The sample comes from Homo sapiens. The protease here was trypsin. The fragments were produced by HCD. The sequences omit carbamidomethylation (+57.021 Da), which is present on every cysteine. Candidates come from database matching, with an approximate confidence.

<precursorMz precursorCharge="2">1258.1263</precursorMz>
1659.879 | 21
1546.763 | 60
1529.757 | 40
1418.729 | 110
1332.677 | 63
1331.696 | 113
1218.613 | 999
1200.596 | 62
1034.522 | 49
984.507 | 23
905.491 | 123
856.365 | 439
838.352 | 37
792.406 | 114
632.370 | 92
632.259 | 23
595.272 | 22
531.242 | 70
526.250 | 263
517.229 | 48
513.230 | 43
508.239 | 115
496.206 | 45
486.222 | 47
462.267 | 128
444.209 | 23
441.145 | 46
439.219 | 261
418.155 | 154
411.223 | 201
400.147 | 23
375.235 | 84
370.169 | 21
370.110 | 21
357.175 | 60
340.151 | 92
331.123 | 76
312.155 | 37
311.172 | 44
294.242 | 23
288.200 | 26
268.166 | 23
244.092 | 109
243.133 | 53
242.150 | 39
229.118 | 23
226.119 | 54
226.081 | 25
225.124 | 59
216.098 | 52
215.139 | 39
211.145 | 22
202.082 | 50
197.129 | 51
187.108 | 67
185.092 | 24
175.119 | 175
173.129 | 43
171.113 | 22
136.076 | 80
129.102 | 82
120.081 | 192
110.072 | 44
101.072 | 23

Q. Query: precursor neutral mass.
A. By the relation M = (m/z − 1.00728) × 2, M is 2514.238 Da.

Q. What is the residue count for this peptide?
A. Length: 23 residues.

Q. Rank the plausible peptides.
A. [-17.0265]-QLDVSSNELQSLPSELCGLSSLR [secure]

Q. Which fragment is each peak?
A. y11 = 1218.613; b8 = 856.365; b5 = 526.250; b4 = 439.219; a4 = 411.223; y1 = 175.119; int SSNE = 418.155; y4 = 462.267; y8 = 905.491; b5-18 = 508.239; y7 = 792.406; y12 = 1331.696; y13 = 1418.729; int NE = 244.092; b3 = 340.151; y6 = 632.370; y3 = 375.235; int SNE = 331.123; int VS = 187.108; y11-18 = 1200.596; int NEL = 357.175; b2 = 225.124; int EL = 243.133; int QS = 216.098; a2 = 197.129; int SN = 202.082; y9 = 1034.522; y14-17 = 1529.757; int EL-28 = 215.139; int LQ = 242.150; b8-18 = 838.352; a3 = 312.155; y2 = 288.200; int NE-18 = 226.081; int PS = 185.092; int SNEL = 444.209; imm(Q) = 101.072; int LD = 229.118; b6-18 = 595.272; int GL = 171.113; int LP = 211.145; y15 = 1659.879

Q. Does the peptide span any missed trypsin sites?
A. Zero missed sites.

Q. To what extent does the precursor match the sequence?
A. Error +4.3 ppm vs. calculated m/z 1258.1209.

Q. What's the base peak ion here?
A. m/z 1218.613, ion y11, the last 11 residues (PSELCGLSSLR), charge 1+.